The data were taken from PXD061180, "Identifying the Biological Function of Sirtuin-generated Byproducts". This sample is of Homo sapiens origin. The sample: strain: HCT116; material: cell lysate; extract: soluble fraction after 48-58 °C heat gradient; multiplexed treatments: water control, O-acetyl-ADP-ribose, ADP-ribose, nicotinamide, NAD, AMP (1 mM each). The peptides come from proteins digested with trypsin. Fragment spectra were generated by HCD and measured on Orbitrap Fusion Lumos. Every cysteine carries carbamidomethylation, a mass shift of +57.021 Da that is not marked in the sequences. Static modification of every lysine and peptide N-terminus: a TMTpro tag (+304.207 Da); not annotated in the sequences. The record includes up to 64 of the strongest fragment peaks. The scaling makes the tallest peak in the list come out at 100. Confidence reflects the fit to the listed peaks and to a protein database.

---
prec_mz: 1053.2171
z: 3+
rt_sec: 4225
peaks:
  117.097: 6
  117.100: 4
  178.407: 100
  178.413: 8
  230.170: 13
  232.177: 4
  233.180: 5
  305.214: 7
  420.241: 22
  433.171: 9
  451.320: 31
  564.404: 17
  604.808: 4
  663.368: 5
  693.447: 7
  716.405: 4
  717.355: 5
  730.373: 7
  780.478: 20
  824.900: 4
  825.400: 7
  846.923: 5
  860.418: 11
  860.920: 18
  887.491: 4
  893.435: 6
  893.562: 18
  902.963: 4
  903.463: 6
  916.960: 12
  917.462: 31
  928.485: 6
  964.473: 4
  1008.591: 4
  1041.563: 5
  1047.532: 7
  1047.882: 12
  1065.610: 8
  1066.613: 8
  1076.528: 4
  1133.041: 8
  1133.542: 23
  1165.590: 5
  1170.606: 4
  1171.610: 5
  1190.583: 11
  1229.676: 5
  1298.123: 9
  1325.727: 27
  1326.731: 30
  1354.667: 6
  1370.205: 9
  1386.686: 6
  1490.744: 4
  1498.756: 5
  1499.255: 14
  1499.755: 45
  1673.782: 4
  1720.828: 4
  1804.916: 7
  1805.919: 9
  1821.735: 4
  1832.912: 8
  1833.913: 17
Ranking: {"DYFYASRPESQALPYGDISELK": "99%"}
Modified residues: only the fixed ones
Chemical formula: C132[13C]14H219N29[15N]4O44
Theoretical neutral mass: 3156.6265 Da
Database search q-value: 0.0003
Source protein: N-acetylgalactosaminyltransferase 7 (GALNT7, Q86SF2)
Residues: 478-499
Observed mass: 3156.629 Da
Peak labels:
- 305.214: tag ion
- 420.241: b1
- 433.171: PYGD internal
- 451.320: y1
- 564.404: y2
- 663.368: y9 2+
- 693.447: y3
- 717.355: b9 2+
- 730.373: b3
- 780.478: y4
- 824.900: b11 2+
- 825.400: b11 2+ isotope
- 860.418: b12 2+
- 860.920: b12 2+ isotope
- 893.435: b4
- 893.562: y5
- 916.960: b13 2+
- 964.473: b5
- 1008.591: y6
- 1047.532: prec-NH3 3+
- 1065.610: y7
- 1066.613: y7 isotope
- 1133.041: b17 2+
- 1190.583: b7-NH3
- 1325.727: y9
- 1326.731: y9 isotope
- 1804.916: a13
- 1805.919: a13 isotope
- 1832.912: b13
- 1833.913: b13 isotope